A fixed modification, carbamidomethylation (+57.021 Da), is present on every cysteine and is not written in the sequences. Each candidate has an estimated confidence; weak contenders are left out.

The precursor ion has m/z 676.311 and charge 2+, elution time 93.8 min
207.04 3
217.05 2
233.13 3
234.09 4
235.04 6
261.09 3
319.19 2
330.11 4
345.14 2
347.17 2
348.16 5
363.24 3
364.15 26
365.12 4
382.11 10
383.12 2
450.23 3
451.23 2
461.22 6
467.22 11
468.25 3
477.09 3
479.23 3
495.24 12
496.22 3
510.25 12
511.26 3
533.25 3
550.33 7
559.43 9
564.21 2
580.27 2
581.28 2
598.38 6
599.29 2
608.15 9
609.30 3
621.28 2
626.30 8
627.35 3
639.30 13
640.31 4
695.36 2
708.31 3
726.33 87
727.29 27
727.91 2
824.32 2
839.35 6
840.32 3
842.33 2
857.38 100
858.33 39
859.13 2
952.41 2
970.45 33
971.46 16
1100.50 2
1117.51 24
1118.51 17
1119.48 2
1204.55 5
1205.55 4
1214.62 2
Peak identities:
mz,ion
207.04,a2
234.09,y2
235.04,b2
345.14,y3-H2O
363.24,y3
364.15,b3-H2O
382.11,b3
383.12,b3 13C
467.22,a4
495.24,b4
496.22,b4 13C
510.25,y4
511.26,y4 13C
559.43,y9²⁺
598.38,a5
608.15,b5-H2O
609.30,b5-H2O 13C
621.28,y5-H2O
626.30,b5
627.35,b5 13C
639.30,y5
640.31,y5 13C
695.36,b6-H2O
708.31,y6-H2O
726.33,y6
727.29,y6 13C
824.32,b7-H2O
839.35,y7-H2O
842.33,b7
857.38,y7
858.33,y7 13C
952.41,y8-H2O
970.45,y8
1117.51,y9
1118.51,b9
1119.48,b9 13C
1204.55,y10
1205.55,b10
Match: FSFLMSEFESK
Confidence in the match: highly likely
Mods: none
Chemical formula: C63H90N12O19S
Monoisotopic mass: 1350.6166 Da
Explained intensity: 85%
Bonds covered: 10 of 10
Protein's organism: Mesomycoplasma hyopneumoniae
Measured neutral mass: 1350.607 Da

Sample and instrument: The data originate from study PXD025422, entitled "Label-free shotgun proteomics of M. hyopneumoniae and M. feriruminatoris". Organisms in this study: Mesomycoplasma hyopneumoniae 232 and Mycoplasma feriruminatoris. The peptides result from digestion with trypsin. Instrument used: LTQ Orbitrap Velos. Fragmentation used: CID. Low-resolution MS/MS; allow 0.5 m/z on fragment masses.